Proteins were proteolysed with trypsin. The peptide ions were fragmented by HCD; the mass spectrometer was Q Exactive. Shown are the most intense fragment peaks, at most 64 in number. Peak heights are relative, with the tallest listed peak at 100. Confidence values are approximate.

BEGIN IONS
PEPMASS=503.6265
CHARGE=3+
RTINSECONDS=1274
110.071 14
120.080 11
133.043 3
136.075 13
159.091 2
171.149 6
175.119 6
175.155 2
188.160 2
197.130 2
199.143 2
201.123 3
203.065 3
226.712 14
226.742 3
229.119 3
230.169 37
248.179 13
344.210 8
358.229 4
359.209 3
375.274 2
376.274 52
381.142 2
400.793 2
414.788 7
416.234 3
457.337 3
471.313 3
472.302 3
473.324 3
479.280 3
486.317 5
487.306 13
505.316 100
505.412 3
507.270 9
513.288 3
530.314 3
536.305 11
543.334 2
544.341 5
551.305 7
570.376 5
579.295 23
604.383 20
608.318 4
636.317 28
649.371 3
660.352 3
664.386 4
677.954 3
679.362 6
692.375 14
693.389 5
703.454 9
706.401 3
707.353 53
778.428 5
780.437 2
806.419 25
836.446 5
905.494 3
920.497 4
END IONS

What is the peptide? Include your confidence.
#1 (+229.16)-NYEAVVVEK(+229.16), almost certain

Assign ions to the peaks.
{"y(2)+": 505.316, "b(4)+": 707.353, "y(1)+": 376.274, "intact tag": 230.169, "b(3)+": 636.317, "b(5)+": 806.419, "y(3)+": 604.383, "immonium Y": 136.075, "y(2)-H2O+": 487.306, "y(4)+": 703.454, "b(2)+": 507.270, "b(1)+": 344.210, "int(VV-CO)": 171.149, "a(4)+": 679.362, "a(5)+": 778.428, "a(3)+": 608.318, "a(2)+": 479.280, "int(VE)": 229.119, "b(6)+": 905.494, "int(VE-CO)": 201.123, "int(VV)": 199.143}

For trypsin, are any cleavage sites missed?
Count: 0.

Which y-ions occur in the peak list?
y1, y2, y3 and y4.

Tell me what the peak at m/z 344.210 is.
m/z 344.210 is due to b(1)+, that is, the first residue (N), charge 1+.